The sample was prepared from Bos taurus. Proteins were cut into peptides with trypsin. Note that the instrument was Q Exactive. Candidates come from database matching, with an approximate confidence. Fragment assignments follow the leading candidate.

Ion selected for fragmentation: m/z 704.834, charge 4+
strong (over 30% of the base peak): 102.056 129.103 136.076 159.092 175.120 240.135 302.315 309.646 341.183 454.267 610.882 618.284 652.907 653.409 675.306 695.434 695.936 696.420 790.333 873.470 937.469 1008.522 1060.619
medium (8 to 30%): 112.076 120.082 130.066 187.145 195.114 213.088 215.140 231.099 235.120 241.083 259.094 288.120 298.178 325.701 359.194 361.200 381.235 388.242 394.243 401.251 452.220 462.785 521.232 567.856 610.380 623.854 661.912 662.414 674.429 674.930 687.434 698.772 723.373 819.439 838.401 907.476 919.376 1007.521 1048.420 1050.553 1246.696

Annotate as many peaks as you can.
102.056: Imm-E | 136.076: Imm-Y | 159.092: Imm-W | 175.120: y1 | 309.646: y4^2+ | 361.200: y2 | 521.232: y3 | 618.284: y4 | 623.854: b11^2+ | 675.306: y5 | 790.333: y6 | 919.376: y7 | 1048.420: y8 | 1060.619: b10 | 1246.696: b11

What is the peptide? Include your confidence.
LKPHVVISDAWYTEEEEDGPC[Carbamidomethyl]WR
Posterior probability: 98%